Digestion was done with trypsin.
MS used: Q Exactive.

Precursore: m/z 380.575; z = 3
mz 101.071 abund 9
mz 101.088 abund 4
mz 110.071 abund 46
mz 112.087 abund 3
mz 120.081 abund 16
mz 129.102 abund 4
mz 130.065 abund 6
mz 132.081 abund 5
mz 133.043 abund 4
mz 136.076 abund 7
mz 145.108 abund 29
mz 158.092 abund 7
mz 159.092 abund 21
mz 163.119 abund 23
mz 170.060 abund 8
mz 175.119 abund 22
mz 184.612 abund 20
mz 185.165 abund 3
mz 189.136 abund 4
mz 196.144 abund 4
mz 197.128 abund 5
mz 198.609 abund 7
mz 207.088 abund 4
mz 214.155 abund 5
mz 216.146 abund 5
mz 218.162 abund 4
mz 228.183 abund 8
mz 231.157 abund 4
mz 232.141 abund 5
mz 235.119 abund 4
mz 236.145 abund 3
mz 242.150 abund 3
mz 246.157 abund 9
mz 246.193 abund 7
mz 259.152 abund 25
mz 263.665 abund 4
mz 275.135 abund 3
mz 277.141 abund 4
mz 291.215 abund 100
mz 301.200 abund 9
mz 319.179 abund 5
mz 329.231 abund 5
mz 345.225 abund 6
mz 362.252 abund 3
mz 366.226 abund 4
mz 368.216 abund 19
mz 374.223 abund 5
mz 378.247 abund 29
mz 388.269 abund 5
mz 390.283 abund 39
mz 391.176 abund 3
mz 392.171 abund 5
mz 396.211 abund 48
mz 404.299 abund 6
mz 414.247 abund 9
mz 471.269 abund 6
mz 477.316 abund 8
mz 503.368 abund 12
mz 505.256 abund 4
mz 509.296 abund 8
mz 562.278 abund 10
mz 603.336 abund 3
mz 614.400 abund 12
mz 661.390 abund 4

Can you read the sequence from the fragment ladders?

Since the precursor at m/z 380.575 has charge 3+, its neutral mass is 1138.703 Da.

The y-ion series, read from the C-terminus, with a start of 19.018 (water plus a proton):
y1 291.215: +272.197 = K(+144.10)
y2 390.283: +99.068 = V
y3 503.368: +113.085 = L/I
Delta mass, final y ion to intact peptide (MH+): 636.34 = a stretch of undetermined residues

The b ladder begins at 1.007 (a proton) and is read from the N-terminus:
b1 259.152: +258.145 = N with the terminal +144.10
b2 396.211: +137.059 = H
b3 509.296: +113.085 = L/I

The complement of y 503.368 lies 128.05 from b 509.296: Q

The peptide comes out as (itraq4)-NHIQLVK(itraq4), calculated mass 1138.707 Da. Telling L from I takes more than these masses.

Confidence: 99%
Identified fragments:
| m/z | ion |
|---|---|
| 291.215 | y1 +K(itraq4) |
| 390.283 | y2 +V |
| 503.368 | y3 +L |
| 259.152 | b1 +(itraq4)-N |
| 396.211 | b2 +H |
| 198.609 | b2^2 |
| 509.296 | b3 +I |
| 319.179 | b4^2 +Q |
| 614.400 | y4-NH3 |
| 231.157 | a1 |
| 368.216 | a2 |
| 214.155 | int IQ-CO |
| 242.150 | int IQ |
| 101.071 | imm. Q |
| 110.071 | imm. H |
| 145.108 | intact tag |